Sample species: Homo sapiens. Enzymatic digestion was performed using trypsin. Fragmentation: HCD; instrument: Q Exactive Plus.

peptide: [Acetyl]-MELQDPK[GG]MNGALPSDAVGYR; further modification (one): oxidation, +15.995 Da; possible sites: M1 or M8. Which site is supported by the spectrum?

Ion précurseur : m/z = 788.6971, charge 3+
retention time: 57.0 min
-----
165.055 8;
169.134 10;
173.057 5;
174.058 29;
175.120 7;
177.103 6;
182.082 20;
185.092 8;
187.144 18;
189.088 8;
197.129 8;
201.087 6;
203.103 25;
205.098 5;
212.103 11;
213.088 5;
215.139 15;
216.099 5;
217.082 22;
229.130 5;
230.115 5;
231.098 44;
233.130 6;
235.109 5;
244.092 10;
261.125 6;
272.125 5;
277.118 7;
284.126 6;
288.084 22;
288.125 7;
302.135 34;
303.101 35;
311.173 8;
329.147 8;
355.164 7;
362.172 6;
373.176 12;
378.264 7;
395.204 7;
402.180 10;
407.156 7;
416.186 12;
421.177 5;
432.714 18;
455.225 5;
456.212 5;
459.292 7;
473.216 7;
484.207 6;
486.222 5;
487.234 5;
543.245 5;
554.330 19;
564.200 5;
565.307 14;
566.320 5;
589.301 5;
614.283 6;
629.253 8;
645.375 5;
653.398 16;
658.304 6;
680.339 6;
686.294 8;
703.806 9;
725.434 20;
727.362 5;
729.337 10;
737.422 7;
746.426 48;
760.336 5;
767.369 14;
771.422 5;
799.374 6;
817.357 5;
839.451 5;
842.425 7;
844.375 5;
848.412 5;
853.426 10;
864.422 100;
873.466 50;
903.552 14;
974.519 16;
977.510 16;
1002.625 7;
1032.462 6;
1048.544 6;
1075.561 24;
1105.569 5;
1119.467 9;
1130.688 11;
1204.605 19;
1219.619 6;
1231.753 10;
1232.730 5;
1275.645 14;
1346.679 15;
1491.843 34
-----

The site of modification is M8; the peptide is [Acetyl]-MELQDPK[GG]M[Oxidation]NGALPSDAVGYR. Compatible with b1 at 174.058, b2 at 303.101 and b3 at 416.186: M8. Not compatible: M1.

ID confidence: good
Fragment ions:
m/z 174.058: b1
m/z 175.120: y1
m/z 303.101: b2
m/z 395.204: y3
m/z 416.186: b3
m/z 432.714: y8(2+)
m/z 455.225: int DPK[GG]
m/z 486.222: int ELQD
m/z 487.234: int PK[GG]M[Oxidation]
m/z 565.307: y5
m/z 680.339: y6
m/z 729.337: int PK[GG]M[Oxidation]NGA
m/z 767.369: y7
m/z 799.374: b13(2+)
m/z 853.426: y15(2+)
m/z 864.422: y8
m/z 977.510: y9
m/z 1048.544: y10
m/z 1105.569: y11
m/z 1219.619: y12
Apparently also in the isolation window: TEAAETTPMWQALK (2+), giving b2 231.098, b3 302.135, b4 373.176, y4 459.292, y5 645.375, y7 873.466, y8 974.519, y9 1075.561, y10 1204.605, y11 1275.645, y12 1346.679